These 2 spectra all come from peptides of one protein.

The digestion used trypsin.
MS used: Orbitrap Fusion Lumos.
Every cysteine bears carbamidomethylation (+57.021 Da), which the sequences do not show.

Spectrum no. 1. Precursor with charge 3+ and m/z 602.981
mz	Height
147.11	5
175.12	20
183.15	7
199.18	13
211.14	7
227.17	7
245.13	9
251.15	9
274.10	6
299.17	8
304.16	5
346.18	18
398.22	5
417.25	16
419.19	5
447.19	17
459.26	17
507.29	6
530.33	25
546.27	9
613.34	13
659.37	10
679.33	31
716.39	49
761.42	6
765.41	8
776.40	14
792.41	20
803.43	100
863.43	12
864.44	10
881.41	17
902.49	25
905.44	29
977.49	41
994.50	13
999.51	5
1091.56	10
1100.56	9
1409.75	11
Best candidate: TPFIPGYEVSGEILER (0.99)
Annotation: 175.12 is y1, 183.15 is int IP-CO, 199.18 is int IL-CO, 211.14 is int IP, 227.17 is int IL, 245.13 is int PF, 274.10 is int SGE, 304.16 is y2, 346.18 is b3, 417.25 is y3, 447.19 is int PGYE, 459.26 is b4, 530.33 is y4, 613.34 is b6, 659.37 is y5, 716.39 is y6, 776.40 is b7, 803.43 is y7, 902.49 is y8, 905.44 is b8

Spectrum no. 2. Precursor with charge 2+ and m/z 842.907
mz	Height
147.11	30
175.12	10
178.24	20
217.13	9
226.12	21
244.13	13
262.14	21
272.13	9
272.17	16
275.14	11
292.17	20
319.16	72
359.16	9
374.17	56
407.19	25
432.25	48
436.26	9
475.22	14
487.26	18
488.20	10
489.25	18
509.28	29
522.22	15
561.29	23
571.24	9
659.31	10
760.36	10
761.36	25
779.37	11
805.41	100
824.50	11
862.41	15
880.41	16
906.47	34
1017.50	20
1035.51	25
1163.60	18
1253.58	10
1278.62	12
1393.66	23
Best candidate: YKDDKETPFEIGDK (0.99)
Annotation: 147.11 is y1, 244.13 is y2-H2O, 262.14 is y2, 275.14 is b2-NH3, 292.17 is b2, 319.16 is y3, 359.16 is int KDD, 374.17 is int PFE, 407.19 is b3, 432.25 is y4, 475.22 is int ETPF, 487.26 is int KDDK, 488.20 is int DDKE, 522.22 is b4, 561.29 is y5, 659.31 is int PFEIGD, 761.36 is b6-H2O, 805.41 is y7, 880.41 is b7, 906.47 is y8, 1017.50 is y9-H2O, 1035.51 is y9, 1163.60 is y10, 1253.58 is b10, 1278.62 is y11, 1393.66 is y12

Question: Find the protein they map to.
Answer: Enoyl reductase (ER) domain-containing protein (g.21253, A0A1B6H1I6, Cuerna arida).

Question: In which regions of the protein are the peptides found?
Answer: TPFIPGYEVSGEILER (93-108), YKDDKETPFEIGDK (109-122).

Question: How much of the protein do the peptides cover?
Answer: Residues covered: 30; residues in the protein: 369; coverage: 8%.